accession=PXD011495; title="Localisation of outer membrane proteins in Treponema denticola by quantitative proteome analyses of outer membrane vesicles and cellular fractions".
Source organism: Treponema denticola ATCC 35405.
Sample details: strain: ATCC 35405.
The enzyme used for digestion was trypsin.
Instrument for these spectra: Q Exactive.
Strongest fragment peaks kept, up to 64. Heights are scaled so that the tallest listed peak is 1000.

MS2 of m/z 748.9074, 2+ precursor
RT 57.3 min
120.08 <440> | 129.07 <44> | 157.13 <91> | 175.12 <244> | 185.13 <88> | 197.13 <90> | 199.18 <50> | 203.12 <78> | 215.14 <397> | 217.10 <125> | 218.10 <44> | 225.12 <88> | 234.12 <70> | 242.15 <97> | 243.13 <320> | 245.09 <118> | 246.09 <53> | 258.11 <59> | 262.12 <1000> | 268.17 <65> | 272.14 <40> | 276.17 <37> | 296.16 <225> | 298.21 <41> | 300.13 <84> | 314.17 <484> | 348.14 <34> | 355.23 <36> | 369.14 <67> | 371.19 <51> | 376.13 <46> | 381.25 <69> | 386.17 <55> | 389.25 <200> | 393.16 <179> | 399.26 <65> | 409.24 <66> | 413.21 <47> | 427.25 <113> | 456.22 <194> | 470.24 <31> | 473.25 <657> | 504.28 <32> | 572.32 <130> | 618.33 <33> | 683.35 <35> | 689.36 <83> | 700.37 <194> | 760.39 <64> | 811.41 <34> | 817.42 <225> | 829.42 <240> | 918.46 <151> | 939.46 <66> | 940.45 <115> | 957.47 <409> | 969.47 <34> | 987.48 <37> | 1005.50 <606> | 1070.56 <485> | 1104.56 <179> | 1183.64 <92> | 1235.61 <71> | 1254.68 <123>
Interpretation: EIAIIQEQVPSNR (0.99)
Mods: none
Calculated monoisotopic mass: 1495.7995 Da
Cleavages seen: 9 of 12
Taxon: Treponema denticola
Residues whose order the peaks leave open: E1-I2, P10-N12
Fragment matches: 157.13 = int(IA-CO), 175.12 = y1+, 185.13 = int(IA), 197.13 = int(VP), 215.14 = a2+, 225.12 = b2-H2O+, 242.15 = int(IQ), 243.13 = b2+, 258.11 = int(QE), 272.14 = y2-NH3+, 296.16 = b3-H2O+, 298.21 = int(IAI), 314.17 = b3+, 355.23 = int(IIQ), 371.19 = int(IQE), 386.17 = int(QEQ), 399.26 = a4+, 409.24 = b4-H2O+, 427.25 = b4+, 456.22 = y4-NH3+, 470.24 = y8-H2O++, 473.25 = y4+, 572.32 = y5+, 683.35 = y6-NH3+, 700.37 = y6+, 811.41 = y7-H2O+, 829.42 = y7+, 939.46 = y8-H2O+, 940.45 = y8-NH3+, 957.47 = y8+, 1070.56 = y9+, 1183.64 = y10+, 1254.68 = y11+